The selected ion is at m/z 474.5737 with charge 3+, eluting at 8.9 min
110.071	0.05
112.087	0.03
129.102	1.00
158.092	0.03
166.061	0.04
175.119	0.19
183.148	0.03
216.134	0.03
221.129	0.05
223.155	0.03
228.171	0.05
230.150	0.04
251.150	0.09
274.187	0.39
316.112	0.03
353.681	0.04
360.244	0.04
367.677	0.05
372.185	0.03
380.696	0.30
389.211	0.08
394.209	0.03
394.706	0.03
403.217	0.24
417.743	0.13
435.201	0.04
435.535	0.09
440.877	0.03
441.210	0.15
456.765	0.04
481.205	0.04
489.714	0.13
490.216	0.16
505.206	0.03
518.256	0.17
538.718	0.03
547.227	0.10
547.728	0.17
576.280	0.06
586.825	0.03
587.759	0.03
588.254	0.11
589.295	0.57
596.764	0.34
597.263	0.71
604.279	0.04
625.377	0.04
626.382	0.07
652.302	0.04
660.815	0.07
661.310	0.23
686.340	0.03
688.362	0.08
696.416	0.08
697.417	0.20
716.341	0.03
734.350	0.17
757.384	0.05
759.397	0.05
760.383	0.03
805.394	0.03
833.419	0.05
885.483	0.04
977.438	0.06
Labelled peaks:
- imm. R-NH3, 112.09
- y1-NH3, 158.09
- y1, 175.12
- b2, 230.15
- y2, 274.19
- int. AED, 316.11
- b7(2+), 367.68
- y3-NH3, 372.19
- y3, 389.21
- y4, 518.26
- y5, 589.30
- y6, 688.36
- b7-H2O, 716.34
- b7, 734.35
- y7, 759.40
- b8, 833.42
- y9, 977.44
Peptide: TKSKCDAVAEDVR
Certainty: 0.99
Lower-ranked matches: n/a
PTMs: none | Elemental formula: C57H100N18O22S | Monoisotopic mass: 1420.6980 Da | Error: +0.9 ppm | Matched intensity: 27% | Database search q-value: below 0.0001 | From protein: Saccharopine dehydrogenase (Amuc_0148, B2ULU8) | Residues: 36-48 | Taxon: Akkermansia muciniphila | Observed mass: 1420.699 Da

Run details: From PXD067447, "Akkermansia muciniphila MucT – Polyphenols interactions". Organism(s): Akkermansia muciniphila ATCC BAA-835. Sample conditions: strain: MucT (ATCC BAA-835); material: cells; medium: basal medium; treatment: vehicle control; time: 12 h. Proteins were digested with trypsin. For these measurements the instrument was Orbitrap Exploris 480 and fragmentation was done by HCD.